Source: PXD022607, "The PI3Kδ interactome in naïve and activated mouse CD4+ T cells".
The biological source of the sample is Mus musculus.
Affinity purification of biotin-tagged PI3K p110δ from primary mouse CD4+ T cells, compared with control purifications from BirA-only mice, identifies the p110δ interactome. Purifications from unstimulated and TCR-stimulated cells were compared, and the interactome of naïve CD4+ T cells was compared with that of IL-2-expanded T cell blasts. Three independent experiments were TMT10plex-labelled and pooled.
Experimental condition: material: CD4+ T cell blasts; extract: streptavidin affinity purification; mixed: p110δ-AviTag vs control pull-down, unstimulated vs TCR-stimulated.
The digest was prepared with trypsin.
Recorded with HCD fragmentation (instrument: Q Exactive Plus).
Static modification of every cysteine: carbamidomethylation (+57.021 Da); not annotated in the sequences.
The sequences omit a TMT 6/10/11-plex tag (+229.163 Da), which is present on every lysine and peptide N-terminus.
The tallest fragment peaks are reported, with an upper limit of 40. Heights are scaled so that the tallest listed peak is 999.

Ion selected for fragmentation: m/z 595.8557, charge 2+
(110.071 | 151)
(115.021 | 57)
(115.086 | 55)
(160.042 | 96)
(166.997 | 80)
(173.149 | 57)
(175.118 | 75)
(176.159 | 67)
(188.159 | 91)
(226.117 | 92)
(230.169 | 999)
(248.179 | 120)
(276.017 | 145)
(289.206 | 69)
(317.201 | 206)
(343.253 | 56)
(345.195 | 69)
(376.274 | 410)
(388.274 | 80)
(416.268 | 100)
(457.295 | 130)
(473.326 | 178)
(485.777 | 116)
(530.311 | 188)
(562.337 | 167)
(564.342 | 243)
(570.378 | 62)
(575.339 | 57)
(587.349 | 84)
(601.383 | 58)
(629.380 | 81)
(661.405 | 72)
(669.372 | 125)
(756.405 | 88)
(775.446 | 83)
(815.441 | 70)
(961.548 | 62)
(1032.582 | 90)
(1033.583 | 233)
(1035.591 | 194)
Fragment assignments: 376.274 is y1 +K, 562.337 is y3 +GE, 661.405 is y4 +V, 775.446 is y5 +N, 317.201 is b1 +S, 416.268 is b2 +V, 530.311 is b3 +N, 629.380 is b4 +V, 815.441 is b6 +GE, 669.372 is b5-NH3, 289.206 is a1, 388.274 is a2, 601.383 is a4, 587.349 is precursor-NH3++, 230.169 is intact tag
Matches:
- SVNVGEK (confidence 0.99)
Chemical formula: C46[13C]8H93N11[15N]2O16
Calculated monoisotopic mass: 1189.7072 Da
Error: -8.7 ppm
Bonds covered: 5 of 6
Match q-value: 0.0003
Observed mass: 1189.697 Da
Order not fixed by the main ion series: G5-E6